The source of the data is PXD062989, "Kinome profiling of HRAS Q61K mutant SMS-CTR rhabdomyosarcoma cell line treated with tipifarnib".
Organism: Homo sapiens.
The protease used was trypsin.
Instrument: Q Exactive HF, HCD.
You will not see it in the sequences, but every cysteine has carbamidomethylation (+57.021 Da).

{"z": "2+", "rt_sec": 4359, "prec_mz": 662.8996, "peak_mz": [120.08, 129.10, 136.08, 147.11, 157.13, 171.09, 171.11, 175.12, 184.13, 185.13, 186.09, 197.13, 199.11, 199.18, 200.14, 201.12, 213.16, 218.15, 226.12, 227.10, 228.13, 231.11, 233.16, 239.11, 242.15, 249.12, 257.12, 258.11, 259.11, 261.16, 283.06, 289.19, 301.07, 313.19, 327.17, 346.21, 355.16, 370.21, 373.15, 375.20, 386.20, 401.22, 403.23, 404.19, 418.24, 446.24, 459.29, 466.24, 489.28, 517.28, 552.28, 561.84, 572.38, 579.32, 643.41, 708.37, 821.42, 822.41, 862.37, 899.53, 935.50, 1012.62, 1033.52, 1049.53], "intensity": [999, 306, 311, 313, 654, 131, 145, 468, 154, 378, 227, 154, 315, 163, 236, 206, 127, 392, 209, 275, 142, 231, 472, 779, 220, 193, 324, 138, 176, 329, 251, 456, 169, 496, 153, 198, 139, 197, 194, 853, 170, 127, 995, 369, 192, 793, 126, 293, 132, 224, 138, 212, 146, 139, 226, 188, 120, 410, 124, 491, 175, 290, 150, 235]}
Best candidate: AIQLGAQALLGAAK (confident, 99%)
Mods: none | Calculated monoisotopic mass: 1323.7874 Da | Mass error: -2.1 ppm | Species: Homo sapiens | Neutral mass: 1323.785 Da | Specificity: one end was not made by the enzyme | Residues the ladder does not order: A1-I2, G5-Q7
Interpreted peaks:
  129.10 y1-18
  147.11 y1
  157.13 a2
  185.13 b2
  200.14 y2-18
  201.12 y2-17
  218.15 y2
  242.15 internal LGA
  257.12 internal GAQ
  289.19 y3
  313.19 b3
  346.21 y4
  370.21 internal QLGA
  459.29 y5
  572.38 y6
  643.41 y7
  899.53 y10
  1012.62 y11